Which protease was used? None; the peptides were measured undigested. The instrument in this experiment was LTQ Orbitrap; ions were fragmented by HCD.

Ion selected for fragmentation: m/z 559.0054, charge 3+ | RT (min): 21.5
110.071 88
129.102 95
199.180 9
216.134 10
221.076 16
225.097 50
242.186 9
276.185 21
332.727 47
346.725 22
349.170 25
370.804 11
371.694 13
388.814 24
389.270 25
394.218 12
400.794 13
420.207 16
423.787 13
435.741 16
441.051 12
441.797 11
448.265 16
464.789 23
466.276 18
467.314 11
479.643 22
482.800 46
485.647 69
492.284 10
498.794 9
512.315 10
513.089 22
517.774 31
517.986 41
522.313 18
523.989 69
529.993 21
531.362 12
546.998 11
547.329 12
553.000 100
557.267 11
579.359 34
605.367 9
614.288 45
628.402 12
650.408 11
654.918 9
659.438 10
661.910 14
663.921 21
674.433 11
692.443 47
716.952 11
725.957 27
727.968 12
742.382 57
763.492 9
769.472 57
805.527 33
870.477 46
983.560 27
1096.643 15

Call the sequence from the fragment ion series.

Given a precursor m/z of 559.0054 and a charge of 3+, the neutral mass equals 1673.994 Da.

y series, read from the C-terminus, starting from water plus a proton (19.018):
y2 221.076: +202.058 = a gap that fits A + M, or C + V, or D + S (order open)
y3 349.170: +128.094 = K
y4 420.207: +71.037 = A
y5 557.267: +137.060 = H
y6 614.288: +57.021 = G
y7 742.382: +128.094 = K
y8 870.477: +128.095 = K
y9 983.560: +113.083 = L/I
y10 1096.643: +113.083 = L/I
Remaining mass between the last y ion and MH+: 578.36 = unidentified residues

Take a proton (1.007) as the start and read the b series from the N-terminus:
b2 225.097: +224.090 = a gap that fits H + S (order open)
b4 466.276: +241.179 = a gap that fits K + L/I (order open)
b5 579.359: +113.083 = L/I
b6 692.443: +113.084 = L/I
b7 805.527: +113.084 = L/I

Together the steps give [224.090][241.179]LLLKKGHAK[202.058], with each open stretch written as its mass. Read L as L or I.

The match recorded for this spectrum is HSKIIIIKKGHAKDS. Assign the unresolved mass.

HS weighs 224.091, for the gap of 224.090.
KI weighs 241.179, for the gap of 241.179.
DS weighs 202.059, for the gap of 202.058.
Peptide mass: 1673.994 Da (calculated).

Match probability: 0.99
Matched peaks: 553.000 [precursor-H2O^3]; 110.071 [Imm-H]; 769.472 [y_14^2]; 742.382 [y_7]; 225.097 [b_2]; 692.443 [b_6]; 870.477 [y_8]; 614.288 [y_6]; 579.359 [b_5]; 805.527 [b_7]; 983.560 [y_9]; 725.957 [y_13^2]; 349.170 [y_3]; 346.725 [b_6^2]; 663.921 [b_12^2]; 466.276 [b_4]; 420.207 [y_4]; 221.076 [y_2]; 435.741 [y_8^2]; 448.265 [b_4-H2O]; 1096.643 [y_10]; 661.910 [y_12^2]; 371.694 [y_7^2]; 727.968 [b_13^2]; 628.402 [b_11^2]; 531.362 [b_9^2]; 394.218 [internal-KGHA]; 716.952 [y_13-H2O^2]; 674.433 [b_6-H2O]; 467.314 [b_8^2]; 557.267 [y_5]; 492.284 [y_9^2]; 216.134 [internal-SK]; 242.186 [internal-KI]; 654.918 [b_12-H2O^2]; 605.367 [y_11^2]